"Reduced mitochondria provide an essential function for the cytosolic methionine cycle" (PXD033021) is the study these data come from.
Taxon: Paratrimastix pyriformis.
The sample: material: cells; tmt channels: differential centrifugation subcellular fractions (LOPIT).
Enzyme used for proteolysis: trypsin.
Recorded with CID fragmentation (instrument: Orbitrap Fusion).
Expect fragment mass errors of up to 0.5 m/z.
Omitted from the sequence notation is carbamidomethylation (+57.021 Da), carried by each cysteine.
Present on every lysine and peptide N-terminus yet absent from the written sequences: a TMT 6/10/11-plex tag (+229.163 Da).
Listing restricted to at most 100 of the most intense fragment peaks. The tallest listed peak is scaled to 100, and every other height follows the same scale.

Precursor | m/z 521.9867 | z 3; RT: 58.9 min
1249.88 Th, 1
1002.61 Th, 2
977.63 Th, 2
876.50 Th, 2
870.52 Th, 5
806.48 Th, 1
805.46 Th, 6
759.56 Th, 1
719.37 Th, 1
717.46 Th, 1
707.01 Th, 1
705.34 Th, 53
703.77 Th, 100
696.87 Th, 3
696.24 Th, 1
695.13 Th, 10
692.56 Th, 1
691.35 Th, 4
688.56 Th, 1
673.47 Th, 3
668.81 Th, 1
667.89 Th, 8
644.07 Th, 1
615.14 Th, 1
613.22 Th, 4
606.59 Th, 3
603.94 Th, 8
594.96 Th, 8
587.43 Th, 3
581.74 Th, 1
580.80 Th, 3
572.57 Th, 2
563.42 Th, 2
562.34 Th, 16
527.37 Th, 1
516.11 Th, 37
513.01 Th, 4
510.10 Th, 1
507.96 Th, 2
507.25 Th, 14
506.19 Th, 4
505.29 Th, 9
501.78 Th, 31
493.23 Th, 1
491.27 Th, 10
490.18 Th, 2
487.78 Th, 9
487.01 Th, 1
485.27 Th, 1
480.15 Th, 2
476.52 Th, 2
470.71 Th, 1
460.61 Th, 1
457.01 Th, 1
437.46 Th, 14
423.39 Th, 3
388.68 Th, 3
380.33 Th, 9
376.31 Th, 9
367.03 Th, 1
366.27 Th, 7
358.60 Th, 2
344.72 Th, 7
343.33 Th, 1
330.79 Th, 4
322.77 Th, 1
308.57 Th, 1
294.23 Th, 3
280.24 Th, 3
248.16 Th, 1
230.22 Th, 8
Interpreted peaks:
b1(2+): 294.23
b2(2+): 344.72
y1: 376.31
b3(2+): 380.33
b4(2+): 437.46
b5(2+): 501.78
precursor-H2O(3+): 516.11
y2: 562.34
y2+i: 563.42
b1: 587.43
b6(2+): 594.96
y3-H2O: 673.47
y3: 691.35
y4: 805.46
y4+i: 806.48
y5: 876.50
y6: 977.63
Leading candidate: KTANEWK
Confidence: 99%
Formula: C63[13C]12H121N14[15N]3O18
From protein: alpha-amylase (PAPYR_9647, A0ABQ8U9J2)
Taxon: Paratrimastix pyriformis
Neutral mass: 1562.938 Da
Order not shown by the fragments: none